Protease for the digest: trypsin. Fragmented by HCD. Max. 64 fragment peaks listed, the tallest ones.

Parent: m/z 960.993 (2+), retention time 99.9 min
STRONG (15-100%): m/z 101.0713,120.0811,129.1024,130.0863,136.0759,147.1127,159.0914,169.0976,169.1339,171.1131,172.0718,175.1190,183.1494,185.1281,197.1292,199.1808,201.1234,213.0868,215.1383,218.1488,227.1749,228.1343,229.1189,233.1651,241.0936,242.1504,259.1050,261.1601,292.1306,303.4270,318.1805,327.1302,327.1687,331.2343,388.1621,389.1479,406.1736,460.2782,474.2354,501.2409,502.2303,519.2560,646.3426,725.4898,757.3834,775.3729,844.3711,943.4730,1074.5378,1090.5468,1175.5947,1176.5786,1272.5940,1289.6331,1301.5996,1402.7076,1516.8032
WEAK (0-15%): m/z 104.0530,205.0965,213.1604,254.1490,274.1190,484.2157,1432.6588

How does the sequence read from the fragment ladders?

With a charge of 2+, the precursor at m/z 960.993 amounts to 1919.971 Da as a neutral molecule.

Stepping through the y ions from the C-terminus, beginning from water plus a proton (19.018):
y1 147.1127: +128.0949 = K
y2 218.1488: +71.0361 = A
y3 331.2343: +113.0855 = L/I
y4 460.2782: +129.0439 = E
y ion 646.3426: +186.0644 = possibly W, or A + D, or E + G
y ion 775.3729: +129.0303 = E
y ion 1074.5378: +299.1649 = possibly L/I + W
y ion 1175.5947: +101.0569 = T
y ion 1289.6331: +114.0384 = N
y ion 1402.7076: +113.0745 = L/I
Delta mass, final y ion to intact peptide (MH+): 518.27 = an unassigned stretch

b series, read from the N-terminus, beginning at a proton (1.007):
b2 172.0718: +171.0645 = possibly G + N
b3 259.1050: +87.0332 = S
b4 406.1736: +147.0686 = F
b5 519.2560: +113.0824 = L/I

Reading, N- to C-terminus: [171.0645 Da]SFLLNT[299.1649 Da]E[186.0644 Da]ELAK (unresolved stretches are given as masses). Any L could be I.

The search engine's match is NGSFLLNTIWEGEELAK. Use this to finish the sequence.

- NG: calculated 171.064, observed 171.0645
- IW: calculated 299.163, observed 299.1649
- GE: calculated 186.064, observed 186.0644
Peptide mass: 1919.963 Da (calculated).

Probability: 0.99
Fragment annotation:
120.0811: immonium F
129.1024: y1-H2O
130.0863: y1-NH3
147.1127: y1
159.0914: immonium W
172.0718: b2
185.1281: internal LA
197.1292: internal TI-H2O
199.1808: internal LL-CO
201.1234: y2-NH3
215.1383: internal TI
218.1488: y2
227.1749: internal LL
228.1343: internal LN
233.1651: internal FL-CO
241.0936: b3-H2O
259.1050: b3
261.1601: internal FL
274.1190: internal GSF-H2O
292.1306: internal GSF
331.2343: y3
388.1621: b4-H2O
389.1479: b4-NH3
406.1736: b4
460.2782: y4
501.2409: b5-H2O
502.2303: b5-NH3
519.2560: b5
646.3426: y6
757.3834: y7-H2O
775.3729: y7
943.4730: b9-NH3
1074.5378: y9
1175.5947: y10
1272.5940: y11-NH3
1289.6331: y11
1402.7076: y12